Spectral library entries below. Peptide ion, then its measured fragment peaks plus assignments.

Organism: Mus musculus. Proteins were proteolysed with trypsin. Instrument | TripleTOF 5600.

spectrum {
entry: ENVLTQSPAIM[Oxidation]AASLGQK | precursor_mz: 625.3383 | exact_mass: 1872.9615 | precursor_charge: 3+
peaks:
603.352; 1000 y6
821.405; 941 y8
674.412; 905
1102.623; 877
325.156; 819 b3-H2O
674.385; 818 y7
674.365; 738
532.308; 697 y5
757.404; 615 y15-H2O^2
940.457; 600
332.201; 596
1189.665; 585
821.447; 584
685.378; 566
226.084; 539 b2-H2O
595.317; 539 y12^2
343.155; 481 b3
532.329; 477
1249.558; 477
297.166; 450
772.411; 431
244.097; 415 b2
456.256; 415
343.169; 404
754.390; 400
709.879; 389 y14^2
521.273; 389
1855.942; 386
169.102; 338
940.489; 338 b9
649.337; 323
1856.009; 312
552.280; 309
551.796; 308 y11^2
821.380; 308
1038.573; 308
1102.581; 308 y11
1531.833; 308 y15
445.277; 293 y4
244.109; 292
516.257; 292
1299.656; 288 y13-H2O
280.138; 277
603.331; 277
822.433; 277
1189.634; 274 y12
857.441; 266
757.436; 261
934.521; 261 y9
1053.556; 259 b10
258.161; 254
539.315; 247
934.483; 246
244.087; 246
297.149; 246
411.231; 246
754.352; 246
611.318; 244
256.129; 239 int. SPA
636.314; 231
230.112; 231 int. AAS
539.290; 231 b5-H2O
727.354; 231
1419.730; 220
}
Estimated confidence: 0.99